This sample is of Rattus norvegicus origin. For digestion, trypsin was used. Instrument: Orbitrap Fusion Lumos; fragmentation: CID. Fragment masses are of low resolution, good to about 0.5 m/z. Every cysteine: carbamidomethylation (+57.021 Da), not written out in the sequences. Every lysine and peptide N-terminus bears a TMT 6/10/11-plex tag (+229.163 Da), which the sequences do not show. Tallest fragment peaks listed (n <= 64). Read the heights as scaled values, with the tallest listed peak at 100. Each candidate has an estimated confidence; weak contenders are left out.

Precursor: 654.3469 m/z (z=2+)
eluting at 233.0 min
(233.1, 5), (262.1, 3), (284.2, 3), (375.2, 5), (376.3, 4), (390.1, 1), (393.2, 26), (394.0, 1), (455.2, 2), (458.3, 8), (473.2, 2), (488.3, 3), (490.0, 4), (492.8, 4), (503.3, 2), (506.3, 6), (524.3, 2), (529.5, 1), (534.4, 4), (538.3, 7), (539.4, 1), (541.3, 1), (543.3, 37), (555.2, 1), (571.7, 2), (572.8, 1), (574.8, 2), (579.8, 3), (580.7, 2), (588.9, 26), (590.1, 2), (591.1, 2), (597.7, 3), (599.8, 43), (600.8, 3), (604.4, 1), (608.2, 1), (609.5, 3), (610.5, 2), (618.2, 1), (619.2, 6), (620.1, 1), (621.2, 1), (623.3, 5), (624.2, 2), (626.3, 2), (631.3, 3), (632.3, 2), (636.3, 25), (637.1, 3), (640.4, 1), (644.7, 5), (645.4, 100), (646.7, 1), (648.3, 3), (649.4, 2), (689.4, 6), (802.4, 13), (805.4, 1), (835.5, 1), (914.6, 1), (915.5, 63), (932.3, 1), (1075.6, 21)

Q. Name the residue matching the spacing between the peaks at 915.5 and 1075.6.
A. The spacing of 160.1 matches cysteine (C) with carbamidomethylation, whose residue mass is 160.0.

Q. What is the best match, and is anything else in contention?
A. CLGELICTL (high)

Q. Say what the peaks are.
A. y2+ 233.1, y3-H2O+ 375.2, y3+ 393.2, y3+ M+1 394.0, y4-H2O+ 488.3, y4+ 506.3, y5+ 619.2, y5+ M+1 620.1, p-H2O++ 645.4, b4+ 689.4, b5+ 802.4, b6+ 915.5, b7+ 1075.6

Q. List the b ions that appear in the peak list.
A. b4, b5, b6 and b7.

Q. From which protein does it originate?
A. Triosephosphate isomerase (Tpi1, P48500), residues 21 to 29; it is shared, with other genes numbering 3.

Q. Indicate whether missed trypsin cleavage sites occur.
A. Zero missed sites.

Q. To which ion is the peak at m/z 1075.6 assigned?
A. At m/z 1075.6: b7+, corresponding to the first 7 residues (CLGELIC), charge 1+.